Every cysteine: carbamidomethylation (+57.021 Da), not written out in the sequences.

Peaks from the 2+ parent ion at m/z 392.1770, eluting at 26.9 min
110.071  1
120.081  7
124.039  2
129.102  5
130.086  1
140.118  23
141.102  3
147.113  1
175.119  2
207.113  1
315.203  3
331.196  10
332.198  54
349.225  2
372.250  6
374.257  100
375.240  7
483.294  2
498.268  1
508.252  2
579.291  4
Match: GM(+15.99)AGFER - 90%
Calculated mass: 782.3381 Da | Error: +1.7 ppm | Explained intensity: 6% | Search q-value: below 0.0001 | Organism: Mycobacterium tuberculosis | Observed mass: 782.339 Da
Interpreted peaks:
175.119 → y1
508.252 → y4
579.291 → y5
120.081 → imm. F

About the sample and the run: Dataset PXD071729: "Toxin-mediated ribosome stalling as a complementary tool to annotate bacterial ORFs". Species sampled: Mycobacterium tuberculosis H37Rv. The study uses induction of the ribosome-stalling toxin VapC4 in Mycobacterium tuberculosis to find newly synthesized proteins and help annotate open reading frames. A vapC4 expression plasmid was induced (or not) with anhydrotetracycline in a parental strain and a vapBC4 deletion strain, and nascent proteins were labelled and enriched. Peptides were produced with trypsin as the protease. Data were collected on Orbitrap Eclipse.